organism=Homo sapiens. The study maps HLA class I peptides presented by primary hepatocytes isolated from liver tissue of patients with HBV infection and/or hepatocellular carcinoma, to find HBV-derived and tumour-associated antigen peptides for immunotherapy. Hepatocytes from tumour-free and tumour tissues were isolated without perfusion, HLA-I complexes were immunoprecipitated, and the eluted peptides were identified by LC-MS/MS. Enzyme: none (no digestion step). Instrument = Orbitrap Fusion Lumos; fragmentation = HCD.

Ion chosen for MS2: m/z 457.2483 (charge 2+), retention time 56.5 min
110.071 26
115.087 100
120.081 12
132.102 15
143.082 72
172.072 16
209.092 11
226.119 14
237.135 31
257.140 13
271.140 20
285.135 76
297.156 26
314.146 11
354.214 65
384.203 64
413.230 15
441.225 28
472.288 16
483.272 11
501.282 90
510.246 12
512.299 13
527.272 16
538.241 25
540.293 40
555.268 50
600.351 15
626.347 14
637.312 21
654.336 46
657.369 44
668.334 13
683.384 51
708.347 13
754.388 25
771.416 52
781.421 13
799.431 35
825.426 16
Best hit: AANGVFHVV, near certain
Modifications: none
Calculated monoisotopic mass: 912.4818 Da
Explained intensity: 63%
Backbone bonds with an ion: 5 of 8
Source protein: Stabilin-1 (STAB1, Q9NY15)
Location: 482-490
Taxon: Homo sapiens
Observed mass: 912.482 Da
Order taken from the database: H7-V9
Fragment assignments:
imm. H 110.071
a2 115.087
imm. F 120.081
b2 143.082
internal NG 172.072
internal HV 237.135
internal FH-CO 257.140
internal NGV 271.140
internal FH 285.135
b4 314.146
y3 354.214
internal VFH 384.203
internal GVFH 441.225
y4-H2O 483.272
y4 501.282
y5 600.351
y6 657.369
y7-NH3 754.388
y7 771.416
y8-NH3 825.426